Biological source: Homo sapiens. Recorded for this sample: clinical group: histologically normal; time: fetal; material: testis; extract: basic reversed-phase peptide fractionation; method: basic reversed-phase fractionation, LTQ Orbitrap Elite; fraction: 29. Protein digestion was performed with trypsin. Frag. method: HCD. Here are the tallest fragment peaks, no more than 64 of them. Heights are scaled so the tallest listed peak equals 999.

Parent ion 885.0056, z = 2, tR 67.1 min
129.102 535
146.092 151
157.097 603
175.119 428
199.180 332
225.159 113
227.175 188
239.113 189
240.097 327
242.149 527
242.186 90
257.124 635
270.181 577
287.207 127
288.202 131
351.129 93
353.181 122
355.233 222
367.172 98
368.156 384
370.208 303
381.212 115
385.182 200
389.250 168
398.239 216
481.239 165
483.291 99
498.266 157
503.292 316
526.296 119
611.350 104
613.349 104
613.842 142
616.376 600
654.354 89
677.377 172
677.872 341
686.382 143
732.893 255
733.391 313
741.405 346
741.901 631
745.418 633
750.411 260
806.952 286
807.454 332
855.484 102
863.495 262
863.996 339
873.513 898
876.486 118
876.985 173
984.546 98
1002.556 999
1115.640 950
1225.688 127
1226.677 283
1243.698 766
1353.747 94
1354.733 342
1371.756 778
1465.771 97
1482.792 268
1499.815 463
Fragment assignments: y1 (175.119); y2 (288.202); y3 (389.250); y4 (503.292); y5 (616.376); y6 (745.418); y7 (873.513); y8 (1002.556); y9 (1115.640); y10 (1243.698); y11 (1371.756); y11++ (686.382); y12 (1499.815); y12++ (750.411); y13++ (806.952); b1 (157.097); b2 (270.181); b3 (398.239); b4 (526.296); b5 (654.354); b12++ (741.405); y8-H2O (984.546); y10-H2O (1225.688); y10-NH3 (1226.677); y10-H2O++ (613.349); y10-NH3++ (613.842); y11-H2O (1353.747); y11-NH3 (1354.733); y11-H2O++ (677.377); y11-NH3++ (677.872); y12-NH3 (1482.792); y12-NH3++ (741.901); b3-NH3 (381.212); b12-NH3++ (732.893); a1 (129.102); a2 (242.186); parent-NH3++ (876.486); internal-IQ (242.149); internal-QQ (257.124); internal-IQQ (370.208); internal-QQQ (385.182); internal-IQQQ (498.266); b12-NH3++ isotope (733.391); y13++ isotope (807.454); parent-NH3++ isotope (876.985)
What it could be:
#1 (+43.01)-LIQQQLEKELNTLR 0.99
Modifications: carbamylation on the N-terminus
Intensity explained: 82%
Bond coverage: 13 of 13
Source protein: Signal recognition particle receptor subunit beta (SRPRB, Q9Y5M8)
Position in protein: 192-205
Organism: Homo sapiens
Neutral mass: 1767.997 Da
Residues whose order the peaks leave open: none